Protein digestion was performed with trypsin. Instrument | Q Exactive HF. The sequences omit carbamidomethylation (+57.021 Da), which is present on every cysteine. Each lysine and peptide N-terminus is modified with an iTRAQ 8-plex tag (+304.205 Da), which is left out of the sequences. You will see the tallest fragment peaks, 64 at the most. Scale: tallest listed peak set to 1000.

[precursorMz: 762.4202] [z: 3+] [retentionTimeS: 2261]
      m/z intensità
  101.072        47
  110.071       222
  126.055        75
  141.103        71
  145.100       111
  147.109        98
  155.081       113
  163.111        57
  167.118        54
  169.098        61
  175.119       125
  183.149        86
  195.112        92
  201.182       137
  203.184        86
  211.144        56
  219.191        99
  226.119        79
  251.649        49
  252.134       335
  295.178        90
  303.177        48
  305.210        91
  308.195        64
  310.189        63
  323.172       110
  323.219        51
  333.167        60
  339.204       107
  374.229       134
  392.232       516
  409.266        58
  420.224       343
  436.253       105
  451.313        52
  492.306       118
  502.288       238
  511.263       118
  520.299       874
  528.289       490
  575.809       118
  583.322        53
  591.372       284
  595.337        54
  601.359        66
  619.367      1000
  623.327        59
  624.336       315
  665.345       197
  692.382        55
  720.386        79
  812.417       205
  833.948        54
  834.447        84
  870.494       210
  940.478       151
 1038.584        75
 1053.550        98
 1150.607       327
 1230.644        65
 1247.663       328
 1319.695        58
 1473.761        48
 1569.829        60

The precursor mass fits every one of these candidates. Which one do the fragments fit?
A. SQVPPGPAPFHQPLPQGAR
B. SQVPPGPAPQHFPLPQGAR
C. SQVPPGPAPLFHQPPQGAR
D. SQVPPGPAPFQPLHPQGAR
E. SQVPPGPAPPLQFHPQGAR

E
Matching b and y ions: 13 for A, 13 for B, 13 for C, 14 for D and 17 for E.

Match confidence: firm
Fragment assignments: imm(Q) at 101.072 | imm(H) at 110.071 | int. PA-28 at 141.103 | int. PG at 155.081 | int. PP-28 at 167.118 | int. PA at 169.098 | y_1 at 175.119 | int. PL-28 at 183.149 | int. PP at 195.112 | int. PL at 211.144 | int. PQ at 226.119 | int. PPG at 252.134 | y_3 at 303.177 | cleaved tag at 305.210 | int. PPL at 308.195 | int. PGPA at 323.172 | int. PLQ at 339.204 | int. PPGPA at 420.224 | int. PPLQ at 436.253 | a_2 at 492.306 | b_2-18 at 502.288 | y_5-17 at 511.263 | b_2 at 520.299 | y_5 at 528.289 | y_10^2 at 575.809 | int. PPLQF at 583.322 | a_3 at 591.372 | b_3-18 at 601.359 | b_3 at 619.367 | int. PLQFH at 623.327 | y_11^2 at 624.336 | y_6 at 665.345 | int. PPLQFH at 720.386 | y_7 at 812.417 | y_16^2 at 833.948 | y_16^2 isotope at 834.447 | b_6 at 870.494 | y_8 at 940.478 | b_8 at 1038.584 | y_9 at 1053.550 | y_10 at 1150.607 | y_11-17 at 1230.644 | y_11 at 1247.663 | y_15 at 1569.829